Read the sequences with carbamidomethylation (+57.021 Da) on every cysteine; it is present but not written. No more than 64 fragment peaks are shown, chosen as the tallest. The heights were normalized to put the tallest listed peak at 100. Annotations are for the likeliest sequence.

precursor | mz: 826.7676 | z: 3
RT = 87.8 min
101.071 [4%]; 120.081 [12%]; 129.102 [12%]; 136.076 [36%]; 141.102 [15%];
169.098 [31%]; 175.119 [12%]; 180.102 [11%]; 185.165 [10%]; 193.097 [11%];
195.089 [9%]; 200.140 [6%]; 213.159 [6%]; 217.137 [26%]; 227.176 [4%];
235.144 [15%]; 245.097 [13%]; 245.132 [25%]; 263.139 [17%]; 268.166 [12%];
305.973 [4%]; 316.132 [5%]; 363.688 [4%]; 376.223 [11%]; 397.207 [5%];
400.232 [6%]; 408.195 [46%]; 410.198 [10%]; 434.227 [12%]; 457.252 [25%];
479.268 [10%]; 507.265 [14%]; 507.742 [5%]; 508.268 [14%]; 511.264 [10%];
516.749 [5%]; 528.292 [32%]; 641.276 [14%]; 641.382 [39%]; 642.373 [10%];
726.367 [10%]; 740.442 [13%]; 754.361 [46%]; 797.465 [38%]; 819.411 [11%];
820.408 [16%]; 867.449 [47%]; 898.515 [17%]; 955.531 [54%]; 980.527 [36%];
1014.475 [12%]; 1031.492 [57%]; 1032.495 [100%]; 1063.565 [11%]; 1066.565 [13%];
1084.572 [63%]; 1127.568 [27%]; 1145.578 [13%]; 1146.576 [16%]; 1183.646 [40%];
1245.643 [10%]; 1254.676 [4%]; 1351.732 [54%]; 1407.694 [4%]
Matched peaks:
y1 +R	175.12
y4 +GPA	400.23
y5 +G	457.25
y6 +A	528.29
y7 +I	641.38
y8 +V	740.44
y9 +G	797.47
y10 +T	898.52
y11 +G	955.53
y12 +E	1084.57
y13 +V	1183.65
y14 +A	1254.68
y15 +P	1351.73
b2 +GH	195.09
b7	641.28
b8 +I	754.36
b9 +L	867.45
b9^2	434.23
b10 +I	980.53
b11 +M[+15.9949]	1127.57
y6-NH3	511.26
y12-H2O	1066.57
b11-CH4SO	1063.57
a8	726.37
PA-CO internal	141.10
PA internal	169.10
VI-CO internal	185.17
VI internal	213.16
IL internal	227.18
M[+15.9949]P internal	245.10
PAV internal	268.17
M[+15.9949]PA internal	316.13
PAVE internal	397.21
imm F	120.08
Peptide: GHFGAGNILIM[+15.9949]PAVEGTGVIAGGPAR - near certain, 99%
Modified residues: oxidation on M11 | Monoisotopic mass: 2477.2849 Da | Precursor error: -1.6 ppm | From protein: Small ribosomal subunit protein uS5 (rpsE, Q18CH3)

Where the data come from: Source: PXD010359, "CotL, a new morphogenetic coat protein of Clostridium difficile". Biological source: Clostridioides difficile 630. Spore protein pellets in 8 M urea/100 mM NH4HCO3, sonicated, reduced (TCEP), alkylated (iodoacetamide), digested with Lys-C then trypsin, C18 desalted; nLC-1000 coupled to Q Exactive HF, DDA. The proteins had been digested by trypsin. The spectra come from Q Exactive HF, and fragmentation was by HCD.